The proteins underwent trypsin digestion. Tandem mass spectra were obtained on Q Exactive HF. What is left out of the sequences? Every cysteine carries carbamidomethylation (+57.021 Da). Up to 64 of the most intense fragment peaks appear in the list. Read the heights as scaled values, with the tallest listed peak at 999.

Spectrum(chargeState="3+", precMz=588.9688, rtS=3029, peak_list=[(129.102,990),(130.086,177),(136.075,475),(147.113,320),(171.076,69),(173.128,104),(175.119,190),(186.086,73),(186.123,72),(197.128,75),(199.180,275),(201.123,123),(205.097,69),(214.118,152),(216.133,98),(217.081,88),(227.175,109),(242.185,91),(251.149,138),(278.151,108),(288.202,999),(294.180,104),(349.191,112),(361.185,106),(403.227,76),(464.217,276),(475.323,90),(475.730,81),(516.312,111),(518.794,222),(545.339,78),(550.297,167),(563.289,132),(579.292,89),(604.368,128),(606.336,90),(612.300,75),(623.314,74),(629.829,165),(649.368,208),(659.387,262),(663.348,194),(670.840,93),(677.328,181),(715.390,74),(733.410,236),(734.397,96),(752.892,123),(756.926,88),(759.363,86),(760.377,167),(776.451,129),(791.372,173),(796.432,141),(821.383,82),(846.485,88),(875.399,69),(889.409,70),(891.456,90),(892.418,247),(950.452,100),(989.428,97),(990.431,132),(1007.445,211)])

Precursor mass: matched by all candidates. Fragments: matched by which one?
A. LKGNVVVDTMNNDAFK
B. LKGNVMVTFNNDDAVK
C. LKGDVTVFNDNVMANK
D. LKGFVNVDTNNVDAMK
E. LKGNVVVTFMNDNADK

Final answer: D, LKGFVNVDTNNVDAMK. For the b and y ions, the match counts are 3 for A, 3 for B, 3 for C, 12 for D and 2 for E.

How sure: 0.99
Peak annotations:
147.113,y1
278.151,y2
349.191,y3
464.217,y4
563.289,y5
677.328,y6
791.372,y7
892.418,y8
1007.445,y9
242.185,b2
545.339,b5
659.387,b6
129.102,y1-H2O
130.086,y1-NH3
875.399,y8-NH3
989.428,y9-H2O
361.185,int FVN